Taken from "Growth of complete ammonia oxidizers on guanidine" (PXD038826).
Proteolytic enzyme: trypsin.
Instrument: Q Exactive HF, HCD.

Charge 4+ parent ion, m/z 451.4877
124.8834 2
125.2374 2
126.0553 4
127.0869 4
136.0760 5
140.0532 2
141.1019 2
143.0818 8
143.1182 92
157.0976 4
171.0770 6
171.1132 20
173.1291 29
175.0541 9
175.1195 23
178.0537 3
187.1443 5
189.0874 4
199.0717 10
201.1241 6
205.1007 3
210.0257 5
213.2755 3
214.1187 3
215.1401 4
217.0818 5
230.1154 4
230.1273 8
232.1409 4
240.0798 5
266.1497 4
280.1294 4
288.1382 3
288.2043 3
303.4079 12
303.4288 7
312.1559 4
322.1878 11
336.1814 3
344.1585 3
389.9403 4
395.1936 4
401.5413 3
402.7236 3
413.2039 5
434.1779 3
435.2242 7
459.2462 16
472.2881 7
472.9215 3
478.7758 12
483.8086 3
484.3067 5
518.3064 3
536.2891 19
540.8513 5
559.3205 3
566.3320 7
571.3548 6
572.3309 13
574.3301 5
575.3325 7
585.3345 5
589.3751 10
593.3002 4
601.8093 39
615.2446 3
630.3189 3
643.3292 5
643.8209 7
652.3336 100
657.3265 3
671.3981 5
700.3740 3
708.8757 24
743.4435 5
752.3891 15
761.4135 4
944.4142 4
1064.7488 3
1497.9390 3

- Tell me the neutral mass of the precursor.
  1801.922 Da, from (m/z − 1.00728) × 4.

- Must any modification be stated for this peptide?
  Nope.

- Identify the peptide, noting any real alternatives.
  GLESLTMDREVLHFR [very strong]

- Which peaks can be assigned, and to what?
  143.1182 a2, 171.1132 b2, 173.1291 int. SL-CO, 175.1195 y1, 187.1443 int. LT-CO, 189.0874 int. ES-CO, 199.0717 int. ES-H2O, 201.1241 int. SL, 215.1401 int. LT, 217.0818 int. ES, 230.1273 y3(2+), 322.1878 y2, 401.5413 y9(3+), 435.2242 y10(3+), 459.2462 y3, 472.9215 y11(3+), 478.7758 y7(2+), 536.2891 y8(2+), 572.3309 y4, 593.3002 y9-NH3(2+), 601.8093 y9(2+), 643.3292 y10-H2O(2+), 643.8209 y10-NH3(2+), 652.3336 y10(2+), 671.3981 y5, 708.8757 y11(2+), 752.3891 y12(2+)